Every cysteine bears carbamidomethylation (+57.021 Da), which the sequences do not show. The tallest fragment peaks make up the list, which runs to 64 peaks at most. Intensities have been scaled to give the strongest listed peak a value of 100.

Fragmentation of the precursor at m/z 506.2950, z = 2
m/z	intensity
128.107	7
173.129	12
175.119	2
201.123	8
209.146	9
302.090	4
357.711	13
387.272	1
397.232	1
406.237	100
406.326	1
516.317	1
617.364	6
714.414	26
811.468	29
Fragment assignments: 175.119 -> y1 +R | 387.272 -> y3 +IV | 516.317 -> y4 +E | 617.364 -> y5 +T | 714.414 -> y6 +P | 357.711 -> y6 2+ | 811.468 -> y7 +P | 406.237 -> y7 2+ | 201.123 -> b2 +VT | 397.232 -> y7-H2O 2+ | 173.129 -> a2
Assignment: VTPPTEIVR
Match probability: 99%
Intensity explained: 91%; Bond coverage: 6 of 8; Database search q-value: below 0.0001; Source protein: Peptide ABC transporter ATP-binding protein (BSQ49_01075, A0A3S6QMV0)

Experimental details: Experimental condition: organism: Liquorilactobacillus hordei; strain: TMW 1.1822; material: whole culture cells; treatment: none (single culture); time: 10 hour; medium: water kefir medium. The protein sample was treated with trypsin for digestion. Instrument used: Q Exactive HF. Fragmentation used: HCD.